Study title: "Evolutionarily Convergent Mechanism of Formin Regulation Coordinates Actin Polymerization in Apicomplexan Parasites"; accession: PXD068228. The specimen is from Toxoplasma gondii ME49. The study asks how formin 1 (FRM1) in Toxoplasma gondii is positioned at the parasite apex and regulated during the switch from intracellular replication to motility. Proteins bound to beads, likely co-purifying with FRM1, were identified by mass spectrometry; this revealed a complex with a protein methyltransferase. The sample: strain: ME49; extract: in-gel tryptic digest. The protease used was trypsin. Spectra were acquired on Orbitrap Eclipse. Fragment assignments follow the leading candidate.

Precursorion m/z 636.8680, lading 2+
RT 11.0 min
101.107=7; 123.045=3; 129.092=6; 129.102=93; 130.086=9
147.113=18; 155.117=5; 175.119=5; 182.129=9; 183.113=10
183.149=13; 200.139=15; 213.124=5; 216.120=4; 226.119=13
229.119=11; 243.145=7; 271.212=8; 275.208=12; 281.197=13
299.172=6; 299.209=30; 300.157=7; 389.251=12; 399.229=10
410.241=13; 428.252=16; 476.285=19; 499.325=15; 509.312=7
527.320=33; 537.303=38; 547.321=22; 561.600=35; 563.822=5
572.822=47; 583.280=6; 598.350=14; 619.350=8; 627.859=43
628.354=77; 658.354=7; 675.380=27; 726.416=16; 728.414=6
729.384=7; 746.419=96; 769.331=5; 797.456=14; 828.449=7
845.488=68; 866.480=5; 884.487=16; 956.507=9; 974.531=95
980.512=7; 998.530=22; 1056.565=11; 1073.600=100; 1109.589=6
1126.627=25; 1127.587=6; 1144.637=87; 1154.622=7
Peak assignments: y1 +K (147.11), y2 +K (275.21), y3 +N (389.25), y4 +S (476.29), y5 +A (547.32), y6 +Q (675.38), y7 +A (746.42), y8 +V (845.49), y9 +E (974.53), y10 +V (1073.60), y10++ (537.30), y11 +A (1144.64), y11++ (572.82), b2 +KA (200.14), b3 +V (299.21), b4 +E (428.25), b5 +V (527.32), b7 +AQ (726.42), b8 +A (797.46), b8++ (399.23), b9 +S (884.49), b10 +N (998.53), b11 +K (1126.63), b11++ (563.82), y1-H2O (129.10), y1-NH3 (130.09), y6-NH3 (658.35), y7-H2O (728.41), y7-NH3 (729.38), y10-NH3 (1056.57), b2-H2O (182.13), b2-NH3 (183.11), b3-H2O (281.20), b4-H2O (410.24), b5-H2O (509.31), b9-H2O (866.48), b10-H2O (980.51), b11-NH3 (1109.59), a1 (101.11), a3 (271.21), a5 (499.33), parent-H2O++ (627.86), parent-NH3++ (628.35), VE internal (229.12), NK internal (243.15), VAQ internal (299.17), AVE internal (300.16)
Proposed peptide: KAVEVAQASNKK (confidence 99%)
Molecular formula: C54H97N17O18
Bond coverage: 11 of 11
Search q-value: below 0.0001
Protein match: Nuclear factor NF3 (TGME49_260440, A0A125YQM3)
Protein positions: 226-237
Organism: Toxoplasma gondii
Precursor neutral mass: 1271.721 Da
Order not fixed by the main ion series: none